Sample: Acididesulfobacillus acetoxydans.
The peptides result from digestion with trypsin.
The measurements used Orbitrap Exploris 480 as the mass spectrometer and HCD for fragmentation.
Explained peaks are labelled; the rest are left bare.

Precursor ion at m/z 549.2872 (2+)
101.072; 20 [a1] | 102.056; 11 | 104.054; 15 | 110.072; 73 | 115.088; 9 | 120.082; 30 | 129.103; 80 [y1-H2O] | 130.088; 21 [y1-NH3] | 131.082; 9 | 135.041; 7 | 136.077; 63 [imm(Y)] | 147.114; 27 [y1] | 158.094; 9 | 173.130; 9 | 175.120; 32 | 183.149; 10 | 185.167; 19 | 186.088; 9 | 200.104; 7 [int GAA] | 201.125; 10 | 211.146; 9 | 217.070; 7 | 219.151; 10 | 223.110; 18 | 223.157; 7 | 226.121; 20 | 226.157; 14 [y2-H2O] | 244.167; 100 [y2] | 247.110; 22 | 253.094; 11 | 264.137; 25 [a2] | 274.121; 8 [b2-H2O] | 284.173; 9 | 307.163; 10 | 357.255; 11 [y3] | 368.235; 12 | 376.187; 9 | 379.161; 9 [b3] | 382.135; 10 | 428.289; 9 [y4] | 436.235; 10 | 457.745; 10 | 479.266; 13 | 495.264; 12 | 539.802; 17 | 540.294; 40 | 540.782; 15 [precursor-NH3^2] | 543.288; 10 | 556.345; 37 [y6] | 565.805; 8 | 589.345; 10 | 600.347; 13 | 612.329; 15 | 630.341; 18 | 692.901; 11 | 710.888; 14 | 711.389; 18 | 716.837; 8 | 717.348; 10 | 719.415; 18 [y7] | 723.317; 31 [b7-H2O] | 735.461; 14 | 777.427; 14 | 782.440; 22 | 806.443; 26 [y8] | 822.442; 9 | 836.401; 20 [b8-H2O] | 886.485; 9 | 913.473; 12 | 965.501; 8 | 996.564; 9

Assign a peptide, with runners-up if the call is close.
* QYSYGAALPK 0.99

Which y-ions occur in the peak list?
y1, y2, y3, y4, y6, y7 and y8.

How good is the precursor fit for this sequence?
Calculated m/z: 549.2849; error: +4.1 ppm.

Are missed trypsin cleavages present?
Count: 0.